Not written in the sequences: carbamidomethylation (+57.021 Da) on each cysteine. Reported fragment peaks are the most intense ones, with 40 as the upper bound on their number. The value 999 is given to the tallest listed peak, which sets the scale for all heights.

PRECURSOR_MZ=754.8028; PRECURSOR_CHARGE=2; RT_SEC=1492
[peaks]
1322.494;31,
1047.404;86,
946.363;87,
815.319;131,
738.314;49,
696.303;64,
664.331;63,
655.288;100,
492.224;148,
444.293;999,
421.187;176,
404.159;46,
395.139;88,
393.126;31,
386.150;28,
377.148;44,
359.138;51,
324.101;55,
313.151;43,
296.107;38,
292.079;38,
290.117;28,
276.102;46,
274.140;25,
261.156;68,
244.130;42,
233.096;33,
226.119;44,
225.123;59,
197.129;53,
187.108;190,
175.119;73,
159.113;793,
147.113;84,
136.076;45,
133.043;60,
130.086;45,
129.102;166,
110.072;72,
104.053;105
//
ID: SVSGMTMCYACNK (99%)
Mods: only the fixed ones
Calculated mass: 1507.5928 Da
Error: -1.1 ppm
Cleavages seen: 10 of 12
From protein: Rho guanine nucleotide exchange factor 2 (ARHGEF2, Q92974)
Protein positions: 46-58
Interpreted peaks:
m/z 159.113: a2
m/z 187.108: b2
m/z 421.187: y3
m/z 129.102: y1-H2O
m/z 492.224: y4
m/z 815.319: y6
m/z 104.053: immonium M
m/z 655.288: y5
m/z 395.139: int(CYA)
m/z 946.363: y7
m/z 1047.404: y8
m/z 147.113: y1
m/z 261.156: y2
m/z 133.043: immonium C(cam)
m/z 324.101: int(CY)
m/z 276.102: int(SGM)
m/z 404.159: y3-NH3
m/z 136.076: immonium Y
m/z 130.086: y1-NH3
m/z 377.148: int(SGMT)
m/z 313.151: b4-H2O
m/z 244.130: y2-NH3
m/z 292.079: int(MC)
m/z 296.107: int(CY-CO)
m/z 233.096: int(MT)
m/z 1322.494: y11
m/z 393.126: int(TMC)
m/z 290.117: int(GMT)
m/z 274.140: b3

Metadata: Organism(s): Homo sapiens. Sample details: clinical group: histologically normal; time: adult; material: CD4+ T cells; extract: basic reversed-phase peptide fractionation; method: basic reversed-phase fractionation, LTQ Orbitrap Velos; fraction: 03. Method used for fragmentation: HCD.